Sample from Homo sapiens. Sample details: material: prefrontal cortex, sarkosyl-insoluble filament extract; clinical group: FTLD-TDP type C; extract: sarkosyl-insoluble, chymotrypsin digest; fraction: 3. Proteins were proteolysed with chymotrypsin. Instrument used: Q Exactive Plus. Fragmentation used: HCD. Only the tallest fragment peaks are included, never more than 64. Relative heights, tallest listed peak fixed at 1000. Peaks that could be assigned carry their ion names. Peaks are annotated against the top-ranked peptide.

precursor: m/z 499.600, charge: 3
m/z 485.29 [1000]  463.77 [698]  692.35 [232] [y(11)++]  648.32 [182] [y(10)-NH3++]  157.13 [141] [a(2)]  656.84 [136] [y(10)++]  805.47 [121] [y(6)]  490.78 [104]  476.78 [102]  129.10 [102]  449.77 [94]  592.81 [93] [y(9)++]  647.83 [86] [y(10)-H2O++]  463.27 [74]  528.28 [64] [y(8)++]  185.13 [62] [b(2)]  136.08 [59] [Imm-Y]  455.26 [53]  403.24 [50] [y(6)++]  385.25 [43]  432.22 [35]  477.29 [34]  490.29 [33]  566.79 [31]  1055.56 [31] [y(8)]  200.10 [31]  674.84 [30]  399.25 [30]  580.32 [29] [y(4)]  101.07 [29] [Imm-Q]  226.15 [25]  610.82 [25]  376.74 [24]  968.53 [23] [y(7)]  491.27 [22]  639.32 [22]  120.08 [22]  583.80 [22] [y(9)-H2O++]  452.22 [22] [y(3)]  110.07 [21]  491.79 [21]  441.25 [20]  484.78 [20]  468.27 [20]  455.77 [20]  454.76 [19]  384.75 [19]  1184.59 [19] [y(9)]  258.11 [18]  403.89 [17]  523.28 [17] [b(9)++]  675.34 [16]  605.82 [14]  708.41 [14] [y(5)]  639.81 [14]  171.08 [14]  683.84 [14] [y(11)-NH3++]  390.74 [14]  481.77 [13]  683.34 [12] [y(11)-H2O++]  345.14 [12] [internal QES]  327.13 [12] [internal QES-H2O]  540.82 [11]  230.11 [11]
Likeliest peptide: LAQESYPKKRNY (prob. 99%)
Elemental formula: C67H105N19O20
Matched intensity: 34%
Bonds covered: 9 of 11
Protein's organism: Homo sapiens
Neutral mass: 1495.778 Da
Order taken from the database: R10-Y12